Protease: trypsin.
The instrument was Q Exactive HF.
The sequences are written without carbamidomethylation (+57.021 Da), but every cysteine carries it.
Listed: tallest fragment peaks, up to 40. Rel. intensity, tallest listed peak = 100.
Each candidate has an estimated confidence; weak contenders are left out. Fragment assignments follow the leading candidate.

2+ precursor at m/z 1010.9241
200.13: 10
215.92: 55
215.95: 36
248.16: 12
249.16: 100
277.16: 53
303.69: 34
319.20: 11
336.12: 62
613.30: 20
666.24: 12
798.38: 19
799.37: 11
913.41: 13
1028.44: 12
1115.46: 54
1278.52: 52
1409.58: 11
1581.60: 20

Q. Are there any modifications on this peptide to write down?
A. No modification to report.

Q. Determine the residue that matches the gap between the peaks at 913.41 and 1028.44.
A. Taking the difference yields 115.03, in agreement with aspartate (D), residue mass 115.03.

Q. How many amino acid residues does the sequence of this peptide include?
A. The peptide is 17 residues long.

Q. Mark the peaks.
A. 248.16 is y2 +TK | 319.20 is y3 +A | 613.30 is y5 +YM | 798.38 is y7 +GQ | 913.41 is y8 +D | 1028.44 is y9 +D | 1115.46 is y10 +S | 1278.52 is y11 +Y | 1409.58 is y12 +M | 1581.60 is y14 +GD | 277.16 is b2 +LY | 249.16 is a2 | 336.12 is YGD internal

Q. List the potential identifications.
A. LYYGDMYSDDGQYMATK, 90%